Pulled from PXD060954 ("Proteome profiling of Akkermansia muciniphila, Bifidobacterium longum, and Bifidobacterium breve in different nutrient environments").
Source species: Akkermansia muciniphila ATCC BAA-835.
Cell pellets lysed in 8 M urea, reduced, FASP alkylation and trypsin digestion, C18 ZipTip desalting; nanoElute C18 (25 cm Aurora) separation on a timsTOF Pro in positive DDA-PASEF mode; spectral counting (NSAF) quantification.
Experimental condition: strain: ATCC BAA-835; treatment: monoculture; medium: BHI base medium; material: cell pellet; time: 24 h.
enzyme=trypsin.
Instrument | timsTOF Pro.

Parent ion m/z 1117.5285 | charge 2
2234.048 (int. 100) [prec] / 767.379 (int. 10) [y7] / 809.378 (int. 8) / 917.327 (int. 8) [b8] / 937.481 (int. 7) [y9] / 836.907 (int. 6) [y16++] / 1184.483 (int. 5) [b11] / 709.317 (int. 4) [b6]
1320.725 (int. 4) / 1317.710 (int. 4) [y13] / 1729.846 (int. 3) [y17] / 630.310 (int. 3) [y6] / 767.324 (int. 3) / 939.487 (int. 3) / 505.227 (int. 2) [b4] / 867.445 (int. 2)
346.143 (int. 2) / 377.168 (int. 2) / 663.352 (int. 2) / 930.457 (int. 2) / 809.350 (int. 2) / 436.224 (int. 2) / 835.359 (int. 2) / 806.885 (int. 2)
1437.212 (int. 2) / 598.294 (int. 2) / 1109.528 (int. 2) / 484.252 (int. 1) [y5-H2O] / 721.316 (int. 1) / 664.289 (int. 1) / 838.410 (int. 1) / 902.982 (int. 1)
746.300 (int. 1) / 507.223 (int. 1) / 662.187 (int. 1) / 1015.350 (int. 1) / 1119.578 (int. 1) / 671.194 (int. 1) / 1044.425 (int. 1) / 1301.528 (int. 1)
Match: VFEEGFGC(+47.98)PGLIAVHQNPSGK, 40%